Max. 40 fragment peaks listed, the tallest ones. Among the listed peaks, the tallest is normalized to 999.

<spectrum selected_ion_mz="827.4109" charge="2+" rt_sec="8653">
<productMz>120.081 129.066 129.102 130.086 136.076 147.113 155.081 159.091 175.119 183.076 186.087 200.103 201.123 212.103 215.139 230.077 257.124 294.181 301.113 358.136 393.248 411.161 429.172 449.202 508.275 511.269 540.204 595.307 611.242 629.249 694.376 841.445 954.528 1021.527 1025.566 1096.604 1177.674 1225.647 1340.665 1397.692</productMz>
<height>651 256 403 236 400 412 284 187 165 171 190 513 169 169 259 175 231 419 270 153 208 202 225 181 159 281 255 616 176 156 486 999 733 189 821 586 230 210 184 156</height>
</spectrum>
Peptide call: AGAGGDEAALFVSDVFK, 99%
PTMs: none
Elemental formula: C74H112N18O25
Calculated mass: 1652.8046 Da
Mass error: +1.6 ppm
Matched intensity: 79%
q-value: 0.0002
Observed mass: 1652.807 Da
Stretches of unproven order: A1-G2
Peaks accounted for:
ion	m/z
imm. F	120.081
b2	129.066
y1-H2O	129.102
y1-NH3	130.086
y1	147.113
GAG internal	186.087
b3	200.103
GGD internal	230.077
b4	257.124
y2	294.181
AGGD internal	301.113
y3	393.248
b6-H2O	411.161
b6	429.172
FVSD internal	449.202
y4	508.275
b7-H2O	540.204
y5	595.307
b8-H2O	611.242
b8	629.249
y6	694.376
y7	841.445
y8	954.528
y9	1025.566
y10	1096.604
y11	1225.647
y12	1340.665
y13	1397.692

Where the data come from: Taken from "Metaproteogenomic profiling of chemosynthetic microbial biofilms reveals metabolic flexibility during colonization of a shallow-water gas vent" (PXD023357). The sample: organism: microbial mat metagenome (Epsilon- and Gammaproteobacteria); material: filamentous microbial biofilm; setting: shallow-water marine gas vent, about 3 m depth; extract: total protein, Laemmli buffer and urea, in-gel trypsin digest; method: label-free nanoLC-MS/MS, C18, Q Exactive HF, data-dependent acquisition. Proteolysis was carried out with trypsin.